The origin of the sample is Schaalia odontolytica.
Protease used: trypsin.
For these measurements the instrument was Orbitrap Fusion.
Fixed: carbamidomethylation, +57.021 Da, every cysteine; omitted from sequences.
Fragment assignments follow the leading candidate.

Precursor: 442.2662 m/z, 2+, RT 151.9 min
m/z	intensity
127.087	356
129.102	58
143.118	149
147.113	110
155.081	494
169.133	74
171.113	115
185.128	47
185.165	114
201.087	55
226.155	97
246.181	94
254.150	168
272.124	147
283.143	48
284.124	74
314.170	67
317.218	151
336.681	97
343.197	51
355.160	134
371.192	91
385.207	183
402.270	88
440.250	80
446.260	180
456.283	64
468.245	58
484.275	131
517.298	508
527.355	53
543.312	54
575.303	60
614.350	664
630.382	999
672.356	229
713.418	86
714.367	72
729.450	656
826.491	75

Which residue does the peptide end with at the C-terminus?
Lysine (K).

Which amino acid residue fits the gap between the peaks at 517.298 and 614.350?
Gap of 97.052 observed, consistent with residue mass 97.053 for proline (P).

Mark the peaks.
- y6, 614.350
- y5, 517.298
- a2, 143.118
- internal-PDAA, 355.160
- b2, 171.113
- y1, 147.113
- internal-DAAL, 371.192
- y4, 402.270
- y7, 713.418
- internal-PDA, 284.124
- internal-PDAAL, 468.245
- y1-H2O, 129.102

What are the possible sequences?
GLVPDAALK
Confidence: 0.99

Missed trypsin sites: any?
Missed cleavages: none.

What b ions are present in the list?
b2.

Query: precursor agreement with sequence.
Referenced to the computed m/z of 442.2660, the error is +0.4 ppm.